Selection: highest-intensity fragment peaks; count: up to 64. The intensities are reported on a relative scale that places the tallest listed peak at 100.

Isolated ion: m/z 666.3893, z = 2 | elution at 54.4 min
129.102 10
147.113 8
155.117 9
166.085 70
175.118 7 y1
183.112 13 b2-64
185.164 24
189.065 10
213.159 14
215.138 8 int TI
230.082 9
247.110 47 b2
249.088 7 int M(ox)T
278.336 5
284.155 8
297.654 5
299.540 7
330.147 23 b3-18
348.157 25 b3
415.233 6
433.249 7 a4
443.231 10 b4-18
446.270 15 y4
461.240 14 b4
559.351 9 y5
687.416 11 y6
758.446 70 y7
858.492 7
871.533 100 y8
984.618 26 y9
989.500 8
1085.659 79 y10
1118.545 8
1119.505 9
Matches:
1) VM(ox)TIIAQLASIR (confidence 0.99)
Explained intensity: 68%
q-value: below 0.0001
Taxon: Caenorhabditis elegans
Observed mass: 1330.764 Da

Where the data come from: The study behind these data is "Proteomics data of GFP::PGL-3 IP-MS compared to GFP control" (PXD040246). The sample was obtained from Caenorhabditis elegans. Protease used: trypsin. The instrument was Orbitrap Exploris 480, and the fragmentation method was HCD.